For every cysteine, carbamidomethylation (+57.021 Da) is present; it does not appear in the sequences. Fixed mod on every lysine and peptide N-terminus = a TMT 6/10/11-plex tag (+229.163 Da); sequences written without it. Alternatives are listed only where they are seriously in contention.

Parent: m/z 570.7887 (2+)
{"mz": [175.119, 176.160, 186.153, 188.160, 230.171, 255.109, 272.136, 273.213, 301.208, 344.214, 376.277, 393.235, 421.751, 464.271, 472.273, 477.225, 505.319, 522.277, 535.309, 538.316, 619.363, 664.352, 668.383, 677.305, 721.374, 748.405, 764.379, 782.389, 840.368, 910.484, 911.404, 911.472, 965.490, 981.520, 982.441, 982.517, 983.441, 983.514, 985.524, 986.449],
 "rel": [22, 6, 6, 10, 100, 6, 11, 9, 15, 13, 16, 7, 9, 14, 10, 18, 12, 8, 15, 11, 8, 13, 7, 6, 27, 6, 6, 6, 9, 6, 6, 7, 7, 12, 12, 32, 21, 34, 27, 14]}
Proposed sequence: AYAEGMNR - 99%
Modified residues: only the fixed ones; Chemical formula: C45[13C]4H78N13[15N]O15S; Precursor error: +2.8 ppm; Intensity explained: 44%; Cleavages seen: 6 of 7; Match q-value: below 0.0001; Protein match: Citrate synthase, mitochondrial (Cs, Q9CZU6); Residues: 184-191; Taxon: Mus musculus; Neutral mass: 1139.563 Da; Order not fixed by the main ion series: M6-N7
Fragment annotation: 175.119: y(1), 477.225: y(4), 677.305: y(6), 840.368: y(7), 301.208: b(1), 464.271: b(2), 535.309: b(3), 664.352: b(4), 721.374: b(5), 272.136: y(2)-NH3, 273.213: a(1), 230.171: whole tag

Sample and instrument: Organism: Mus musculus. Conditions of this sample: material: spinal cord, Triton X-100 insoluble fraction; extract: 0.5% Triton X-100 insoluble fraction. Digest: trypsin. MS used: Orbitrap Fusion Lumos.